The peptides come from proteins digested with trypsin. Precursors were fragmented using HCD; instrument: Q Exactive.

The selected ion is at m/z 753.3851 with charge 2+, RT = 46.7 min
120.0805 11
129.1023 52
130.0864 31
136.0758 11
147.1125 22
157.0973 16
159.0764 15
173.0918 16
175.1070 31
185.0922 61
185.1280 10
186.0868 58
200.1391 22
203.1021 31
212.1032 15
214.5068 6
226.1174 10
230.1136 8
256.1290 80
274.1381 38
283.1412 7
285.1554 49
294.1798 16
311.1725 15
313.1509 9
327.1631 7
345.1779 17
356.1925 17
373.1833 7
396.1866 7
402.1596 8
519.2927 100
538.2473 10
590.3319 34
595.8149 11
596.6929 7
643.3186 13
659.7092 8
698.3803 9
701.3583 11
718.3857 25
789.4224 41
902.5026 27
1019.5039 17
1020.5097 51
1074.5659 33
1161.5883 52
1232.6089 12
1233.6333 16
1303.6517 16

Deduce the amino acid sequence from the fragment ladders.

Precursor (2+) at m/z 753.3851: neutral mass 1504.756 Da.

y ladder, starting at 19.018 for water plus a proton, read from the C-terminus:
y1 147.1125: +128.0947 = K
y2 294.1798: +147.0673 = F
y ion 519.2927: +225.1129 = maybe P + Q; order not shown
y ion 590.3319: +71.0392 = A
y ion 718.3857: +128.0538 = Q
y ion 789.4224: +71.0367 = A
y ion 902.5026: +113.0802 = L/I
y ion 1074.5659: +172.0633 = maybe D + G; order not shown
y ion 1161.5883: +87.0224 = S
y ion 1232.6089: +71.0206 = A
y ion 1303.6517: +71.0428 = A
Subtracting the last y ion from MH+: 202.11 = perhaps T + T

b ions, from the N-terminus, starting at a proton (1.007):
b2 203.1021: +202.0948 = maybe A + M, or T + T; order not shown
b3 274.1381: +71.0360 = A
b4 345.1779: +71.0398 = A

These steps get as far as [202.0948 Da]AAS[172.0633 Da]LAQA[225.1129 Da]FK, leaving the gaps open. Read L as L or I.

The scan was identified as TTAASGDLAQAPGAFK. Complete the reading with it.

TT weighs 202.095, for the gap of 202.0948.
GD weighs 172.048, for the gap of 172.0633.
PGA weighs 225.111, for the gap of 225.1129.
Its calculated mass is 1504.752 Da, and the precursor gives 1504.756.

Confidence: 0.99
Ion assignments:
  120.08 imm(F)
  129.10 y1-H2O
  130.09 y1-NH3
  147.11 y1
  159.08 internal-AS
  173.09 internal-TA
  175.11 a2
  185.09 b2-H2O
  185.13 internal-LA
  203.10 b2
  212.10 internal-AAS-H2O
  226.12 internal-APG
  230.11 internal-AAS
  256.13 b3-H2O
  274.14 b3
  294.18 y2
  327.16 b4-H2O
  345.18 b4
  373.18 internal-PGAF
  519.29 y5
  590.33 y6
  643.32 y14-H2O++
  701.36 y7-NH3
  718.39 y7
  789.42 y8
  902.50 y9
  1074.57 y11
  1161.59 y12
  1232.61 y13
  1303.65 y14
Looks chimeric with: ANVAKPGLVDDFEK (2+), giving b2 186.09, b3 285.16, b4 356.19, y4 538.25, y9 1019.50